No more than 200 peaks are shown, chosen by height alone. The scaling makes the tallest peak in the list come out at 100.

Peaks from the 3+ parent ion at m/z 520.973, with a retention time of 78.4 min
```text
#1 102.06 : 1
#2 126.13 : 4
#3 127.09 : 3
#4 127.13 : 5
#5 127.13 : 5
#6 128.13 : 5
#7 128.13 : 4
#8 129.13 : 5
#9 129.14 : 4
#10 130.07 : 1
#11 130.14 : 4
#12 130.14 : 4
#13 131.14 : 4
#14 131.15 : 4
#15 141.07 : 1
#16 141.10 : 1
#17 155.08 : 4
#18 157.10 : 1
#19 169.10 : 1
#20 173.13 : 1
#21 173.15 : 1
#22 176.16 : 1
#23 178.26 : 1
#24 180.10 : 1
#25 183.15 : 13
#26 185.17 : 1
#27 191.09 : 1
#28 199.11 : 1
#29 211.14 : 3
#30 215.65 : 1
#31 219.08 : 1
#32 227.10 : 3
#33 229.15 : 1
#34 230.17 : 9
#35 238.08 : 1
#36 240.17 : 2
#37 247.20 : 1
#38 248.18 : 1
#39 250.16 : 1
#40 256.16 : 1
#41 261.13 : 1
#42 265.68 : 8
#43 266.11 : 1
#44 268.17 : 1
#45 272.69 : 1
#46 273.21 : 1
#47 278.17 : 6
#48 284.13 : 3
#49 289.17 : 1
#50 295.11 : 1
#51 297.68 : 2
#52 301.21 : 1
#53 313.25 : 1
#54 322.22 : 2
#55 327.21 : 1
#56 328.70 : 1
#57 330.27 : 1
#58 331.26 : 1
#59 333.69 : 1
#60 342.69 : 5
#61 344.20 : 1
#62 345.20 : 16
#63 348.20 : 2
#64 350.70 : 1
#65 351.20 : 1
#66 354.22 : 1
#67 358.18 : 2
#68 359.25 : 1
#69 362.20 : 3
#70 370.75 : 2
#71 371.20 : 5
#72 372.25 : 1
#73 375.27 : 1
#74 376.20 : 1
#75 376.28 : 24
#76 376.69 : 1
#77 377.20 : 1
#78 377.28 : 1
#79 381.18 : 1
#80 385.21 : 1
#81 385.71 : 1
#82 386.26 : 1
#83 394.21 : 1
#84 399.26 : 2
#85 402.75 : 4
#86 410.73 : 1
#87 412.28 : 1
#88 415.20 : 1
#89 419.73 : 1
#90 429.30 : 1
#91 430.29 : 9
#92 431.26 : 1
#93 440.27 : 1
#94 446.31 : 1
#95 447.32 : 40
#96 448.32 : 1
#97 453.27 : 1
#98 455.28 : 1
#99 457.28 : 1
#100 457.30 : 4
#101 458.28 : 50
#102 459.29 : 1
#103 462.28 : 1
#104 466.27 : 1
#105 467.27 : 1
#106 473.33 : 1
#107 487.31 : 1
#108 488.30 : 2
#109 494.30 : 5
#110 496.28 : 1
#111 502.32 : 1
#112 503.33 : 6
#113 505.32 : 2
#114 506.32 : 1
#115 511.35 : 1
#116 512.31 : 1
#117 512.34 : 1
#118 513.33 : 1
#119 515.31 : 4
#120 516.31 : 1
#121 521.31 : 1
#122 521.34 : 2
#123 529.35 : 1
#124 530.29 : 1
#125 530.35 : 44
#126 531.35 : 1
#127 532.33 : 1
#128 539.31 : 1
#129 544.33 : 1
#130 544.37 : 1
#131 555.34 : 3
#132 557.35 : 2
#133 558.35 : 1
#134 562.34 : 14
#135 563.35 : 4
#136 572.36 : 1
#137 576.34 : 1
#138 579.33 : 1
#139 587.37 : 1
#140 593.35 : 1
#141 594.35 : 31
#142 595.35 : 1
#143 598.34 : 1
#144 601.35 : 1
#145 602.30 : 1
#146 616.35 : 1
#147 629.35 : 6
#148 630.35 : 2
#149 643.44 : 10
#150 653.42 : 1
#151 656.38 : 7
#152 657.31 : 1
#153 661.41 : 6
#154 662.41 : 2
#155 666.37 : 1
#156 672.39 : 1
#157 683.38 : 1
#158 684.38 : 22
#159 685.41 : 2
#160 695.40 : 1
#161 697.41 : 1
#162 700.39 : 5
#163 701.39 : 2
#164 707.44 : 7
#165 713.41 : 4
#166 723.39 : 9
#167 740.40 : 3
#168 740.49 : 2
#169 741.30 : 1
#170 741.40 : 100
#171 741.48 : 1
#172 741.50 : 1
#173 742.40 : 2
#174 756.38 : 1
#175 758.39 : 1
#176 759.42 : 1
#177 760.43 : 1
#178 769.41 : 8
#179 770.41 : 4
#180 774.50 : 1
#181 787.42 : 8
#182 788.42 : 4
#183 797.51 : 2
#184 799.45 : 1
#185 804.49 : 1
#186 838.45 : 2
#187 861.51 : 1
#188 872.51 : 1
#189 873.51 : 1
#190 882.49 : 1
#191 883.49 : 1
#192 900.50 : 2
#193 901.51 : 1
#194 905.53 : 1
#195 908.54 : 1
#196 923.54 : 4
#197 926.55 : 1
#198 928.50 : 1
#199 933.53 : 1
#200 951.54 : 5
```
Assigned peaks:
mz,ion
376.28,y1 +K[+229.1629]
505.32,y2 +E
562.34,y3 +G
661.41,y4 +V
774.50,y5 +I
345.20,b1 +[+229.1629]-D
458.28,b2 +L
515.31,b3 +G
629.35,b4 +N
700.39,b5 +A
787.42,b6 +S
900.50,b7 +I
359.25,y1-NH3
488.30,y2-NH3
544.33,y3-H2O
440.27,b2-H2O
769.41,b6-H2O
882.49,b7-H2O
430.29,a2
487.31,a3
601.35,a4
672.39,a5
759.42,a6
872.51,a7
102.06,immonium E
230.17,intact tag
126.13,tag reporter
127.13,tag reporter
127.13,tag reporter
128.13,tag reporter
128.13,tag reporter
129.13,tag reporter
129.14,tag reporter
130.14,tag reporter
130.14,tag reporter
131.14,tag reporter
131.15,tag reporter
377.28,y1 M+1
459.29,b2 M+1
506.32,y2 M+1
516.31,b3 M+1
563.35,y3 M+1
630.35,b4 M+1
662.41,y4 M+1
701.39,b5 M+1
760.43,a6 M+1
770.41,b6-H2O M+1
788.42,b6 M+1
873.51,a7 M+1
883.49,b7-H2O M+1
901.51,b7 M+1
Possible peptides:
1) [+229.1629]-DLGNASIVGEK[+229.1629] - very high
Chemical formula: C62[13C]8H119N15[15N]2O22
Protein: ATP-dependent helicase/nuclease subunit A (addA, B8FXD7)
Organism: Desulfitobacterium hafniense
Measured neutral mass: 1559.897 Da

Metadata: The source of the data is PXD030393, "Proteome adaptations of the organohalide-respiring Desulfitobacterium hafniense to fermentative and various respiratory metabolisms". Derived from Desulfitobacterium hafniense DCB-2. enzyme=trypsin. Instrument = Orbitrap Fusion Lumos; fragmentation = HCD.